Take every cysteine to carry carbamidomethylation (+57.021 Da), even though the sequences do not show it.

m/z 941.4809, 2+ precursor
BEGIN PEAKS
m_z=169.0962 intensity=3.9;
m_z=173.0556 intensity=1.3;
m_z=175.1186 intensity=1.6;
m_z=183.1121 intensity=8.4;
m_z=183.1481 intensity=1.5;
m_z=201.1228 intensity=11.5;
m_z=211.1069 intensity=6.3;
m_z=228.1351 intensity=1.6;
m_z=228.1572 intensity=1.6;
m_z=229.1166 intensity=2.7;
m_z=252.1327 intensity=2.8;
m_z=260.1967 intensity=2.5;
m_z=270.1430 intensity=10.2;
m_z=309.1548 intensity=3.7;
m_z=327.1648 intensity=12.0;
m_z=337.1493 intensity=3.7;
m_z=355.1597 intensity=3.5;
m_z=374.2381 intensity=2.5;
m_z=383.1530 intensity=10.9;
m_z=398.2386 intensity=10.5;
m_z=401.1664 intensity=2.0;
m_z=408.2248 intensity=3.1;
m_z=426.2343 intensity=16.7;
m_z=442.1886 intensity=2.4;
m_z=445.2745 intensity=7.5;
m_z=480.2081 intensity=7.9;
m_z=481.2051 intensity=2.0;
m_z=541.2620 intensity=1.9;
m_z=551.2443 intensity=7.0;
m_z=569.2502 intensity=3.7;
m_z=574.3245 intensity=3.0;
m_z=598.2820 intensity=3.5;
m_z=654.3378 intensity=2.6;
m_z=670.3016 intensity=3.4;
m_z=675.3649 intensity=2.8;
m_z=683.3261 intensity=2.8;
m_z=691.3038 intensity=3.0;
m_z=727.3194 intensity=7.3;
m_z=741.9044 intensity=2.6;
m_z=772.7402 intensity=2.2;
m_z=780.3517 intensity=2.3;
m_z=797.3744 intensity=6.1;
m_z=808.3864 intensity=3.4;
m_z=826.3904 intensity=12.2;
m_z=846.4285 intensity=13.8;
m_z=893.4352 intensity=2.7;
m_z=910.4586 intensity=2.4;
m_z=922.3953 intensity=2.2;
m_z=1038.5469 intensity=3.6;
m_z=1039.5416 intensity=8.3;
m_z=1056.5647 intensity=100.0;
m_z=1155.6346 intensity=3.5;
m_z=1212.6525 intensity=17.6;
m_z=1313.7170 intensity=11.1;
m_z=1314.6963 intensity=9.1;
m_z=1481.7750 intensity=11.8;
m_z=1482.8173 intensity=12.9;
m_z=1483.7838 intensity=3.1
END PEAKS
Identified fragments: 260.1967: y2; 374.2381: y3; 445.2745: y4; 574.3245: y5; 675.3649: y6; 846.4285: y8; 1056.5647: y10; 1155.6346: y11; 1212.6525: y12; 1313.7170: y13; 1481.7750: y15; 229.1166: b2; 401.1664: b4; 569.2502: b6; 670.3016: b7; 727.3194: b8; 826.3904: b9; 1038.5469: y10-H2O; 1039.5416: y10-NH3; 211.1069: b2-H2O; 383.1530: b4-H2O; 480.2081: b5-H2O; 551.2443: b6-H2O; 808.3864: b9-H2O; 201.1228: a2; 541.2620: a6; 169.0962: int(PA); 173.0556: int(GD); 228.1351: int(NL); 252.1327: int(PAT-H2O); 270.1430: int(PAT); 327.1648: int(PATG); 426.2343: int(PATGV)
Sequences that fit:
1) EVGDPATGVPIGNTEANLK (near certain, 99%)
Mods: none | Calculated mass: 1880.9480 Da | Intensity explained: 76% | Backbone bonds with an ion: 12 of 18 | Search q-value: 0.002 | Observed mass: 1880.947 Da | Residues whose order the peaks leave open: E1-V2, G3-D4, P5-A6, P10-I11, G12-N13, L18-K19

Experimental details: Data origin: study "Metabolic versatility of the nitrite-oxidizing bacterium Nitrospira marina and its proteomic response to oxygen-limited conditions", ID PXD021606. The sample was taken from Nitrospira marina Nb-295. Sample conditions: strain: Nb-295; material: cells. The protease used was trypsin. Spectra from Q Exactive.